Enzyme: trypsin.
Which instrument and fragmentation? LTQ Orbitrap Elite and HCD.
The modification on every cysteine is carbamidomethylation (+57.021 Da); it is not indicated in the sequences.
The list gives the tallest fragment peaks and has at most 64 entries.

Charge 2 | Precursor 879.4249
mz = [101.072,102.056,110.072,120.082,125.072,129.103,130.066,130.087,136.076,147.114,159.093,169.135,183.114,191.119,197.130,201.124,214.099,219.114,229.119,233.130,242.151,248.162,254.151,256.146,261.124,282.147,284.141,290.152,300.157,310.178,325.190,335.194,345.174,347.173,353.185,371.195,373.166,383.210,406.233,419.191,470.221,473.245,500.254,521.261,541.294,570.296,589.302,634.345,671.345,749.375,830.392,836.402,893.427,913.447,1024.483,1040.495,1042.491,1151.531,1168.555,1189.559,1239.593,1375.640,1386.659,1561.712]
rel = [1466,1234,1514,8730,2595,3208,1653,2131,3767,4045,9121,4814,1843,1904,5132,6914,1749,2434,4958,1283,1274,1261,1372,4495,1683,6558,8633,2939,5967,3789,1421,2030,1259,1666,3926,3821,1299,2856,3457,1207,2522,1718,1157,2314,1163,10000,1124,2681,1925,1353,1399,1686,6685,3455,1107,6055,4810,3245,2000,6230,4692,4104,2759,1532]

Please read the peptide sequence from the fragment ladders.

Precursor: m/z 879.4249; charge: 2+; neutral mass: 1756.835 Da.

y series read C-terminus first; origin at water plus a proton (19.018):
y1 147.114: +128.096 = K
y2 310.178: +163.064 = Y
y3 473.245: +163.067 = Y
y4 570.296: +97.051 = P
y5 671.345: +101.049 = T
y(n) 913.447: +242.102 = a gap that may be N + Q (this step gives no order)
y(n) 1042.491: +129.044 = E
y(n) 1189.559: +147.068 = F
y(n) 1375.640: +186.081 = W
y(n) 1561.712: +186.072 = W
Spacing between the final y ion and MH+: 196.13 = a gap that may be P + V (this step gives no order)

The b series goes from the N-terminus, and its starting value is a proton (1.007):
b2 197.130: +196.123 = a gap that may be P + V (this step gives no order)
b3 383.210: +186.080 = W

These steps get as far as [196.123 Da]WWFE[242.102 Da]TPYYK, leaving the gaps open.

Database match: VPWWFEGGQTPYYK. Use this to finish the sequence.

196.123 Da is VP, whose residues add up to 196.121.
242.102 Da is GGQ, whose residues add up to 242.102.
Calculated mass 1756.825 Da; observed 1756.835 Da.

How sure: 0.99
What each peak is: 147.114 is y1, 310.178 is y2, 473.245 is y3, 570.296 is y4, 671.345 is y5, 913.447 is y8, 1042.491 is y9, 1189.559 is y10, 1375.640 is y11, 1561.712 is y12, 197.130 is b2, 383.210 is b3, 129.103 is y1-H2O, 130.087 is y1-NH3, 1024.483 is y9-H2O, 169.135 is a2, 470.221 is PWW internal, 101.072 is immonium Q, 102.056 is immonium E, 120.082 is immonium F, 136.076 is immonium Y, 159.093 is immonium W